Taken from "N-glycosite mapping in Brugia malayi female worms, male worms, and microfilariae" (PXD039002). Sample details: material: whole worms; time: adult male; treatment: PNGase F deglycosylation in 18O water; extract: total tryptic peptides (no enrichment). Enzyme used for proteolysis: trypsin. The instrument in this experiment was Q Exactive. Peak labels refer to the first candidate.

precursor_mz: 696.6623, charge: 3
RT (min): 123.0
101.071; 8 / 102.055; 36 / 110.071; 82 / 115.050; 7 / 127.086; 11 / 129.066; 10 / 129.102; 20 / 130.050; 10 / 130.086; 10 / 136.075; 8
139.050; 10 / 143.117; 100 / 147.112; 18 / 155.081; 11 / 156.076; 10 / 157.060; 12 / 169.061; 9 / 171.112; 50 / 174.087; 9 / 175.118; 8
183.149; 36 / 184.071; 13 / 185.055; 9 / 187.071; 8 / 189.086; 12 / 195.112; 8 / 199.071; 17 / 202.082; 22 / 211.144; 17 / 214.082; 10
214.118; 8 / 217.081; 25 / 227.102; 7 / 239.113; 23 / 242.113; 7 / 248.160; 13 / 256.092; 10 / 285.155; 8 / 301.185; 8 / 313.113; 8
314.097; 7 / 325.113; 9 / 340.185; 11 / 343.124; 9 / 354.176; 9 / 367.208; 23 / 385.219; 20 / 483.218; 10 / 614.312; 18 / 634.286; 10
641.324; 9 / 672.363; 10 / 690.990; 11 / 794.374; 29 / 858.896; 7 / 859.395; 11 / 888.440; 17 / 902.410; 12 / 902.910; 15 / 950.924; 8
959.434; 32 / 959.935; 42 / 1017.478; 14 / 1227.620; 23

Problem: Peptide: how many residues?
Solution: 20 residues in total.

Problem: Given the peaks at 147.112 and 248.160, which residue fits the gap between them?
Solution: Peak-to-peak difference 101.048; matches threonine (T), residue mass 101.048.

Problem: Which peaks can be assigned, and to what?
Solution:
147.112,y1 +K
248.160,y2 +T
385.219,y3 +H
672.363,y6 +SSI
888.440,y8 +TD
1017.478,y9 +E
1227.620,y11 +PL
614.312,y11^2
794.374,y15^2
858.896,y16^2 +E
902.410,y17^2 +S
959.434,y18^2 +N
171.112,b2 +AV
285.155,b3 +N
129.102,y1-H2O
130.086,y1-NH3
367.208,y3-H2O
950.924,y18-NH3^2
354.176,b4-H2O
483.218,b5-H2O
143.117,a2
690.990,precursor-NH3^3
169.061,internal EG-H2O
174.087,internal NS-CO
183.149,internal PL-CO
184.071,internal NS-H2O
187.071,internal EG
189.086,internal SE-CO
199.071,internal SE-H2O
202.082,internal NS
211.144,internal PL
214.118,internal VN
217.081,internal SE
227.102,internal EP
239.113,internal HT
340.185,internal EPL
102.055,imm E
110.071,imm H
859.395,y16^2 isotope
902.910,y17^2 isotope
959.935,y18^2 isotope

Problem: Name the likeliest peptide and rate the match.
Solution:
  AVNSEGSSEPLETDSSIHTK - almost certain